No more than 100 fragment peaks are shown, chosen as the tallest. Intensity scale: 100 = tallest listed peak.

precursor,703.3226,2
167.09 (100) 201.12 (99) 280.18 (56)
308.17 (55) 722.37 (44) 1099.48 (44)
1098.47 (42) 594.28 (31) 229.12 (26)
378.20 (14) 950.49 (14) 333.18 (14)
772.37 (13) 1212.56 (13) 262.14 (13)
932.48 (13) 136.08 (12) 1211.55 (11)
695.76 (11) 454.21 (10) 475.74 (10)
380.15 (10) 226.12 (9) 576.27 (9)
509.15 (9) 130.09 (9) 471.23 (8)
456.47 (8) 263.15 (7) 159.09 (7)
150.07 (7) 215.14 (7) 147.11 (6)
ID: H[+57.0215]LYTEAWDADK (prob. 50%) / [+57.0215]-HLYTEAWDADK (prob. 35%)
The peaks do not settle the modification site.
Protein: Nebulin (Neb, A0A571BF58) | Taxon: Mus musculus
Assignments for the first candidate: 130.09 [y_1-NH3+] | 136.08 [Imm-Y] | 147.11 [y_1+] | 159.09 [Imm-W] | 167.09 [a_1+] | 262.14 [y_2+] | 280.18 [a_2+] | 308.17 [b_2+] | 333.18 [y_3+] | 378.20 [int(LYT)] | 471.23 [b_3+] | 772.37 [b_6+] | 1098.47 [y_9+] | 1099.48 [y_9+ M+1] | 1211.55 [y_10+] | 1212.56 [y_10+ M+1]

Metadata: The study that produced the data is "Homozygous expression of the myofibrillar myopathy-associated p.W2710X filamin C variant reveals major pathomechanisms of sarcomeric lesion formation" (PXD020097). Sample source (organism): Mus musculus. Sample details: material: soleus muscle fiber sarcoplasm, laser-microdissected; extract: tryptic digest. Digestion protease: trypsin. The data come from Q Exactive.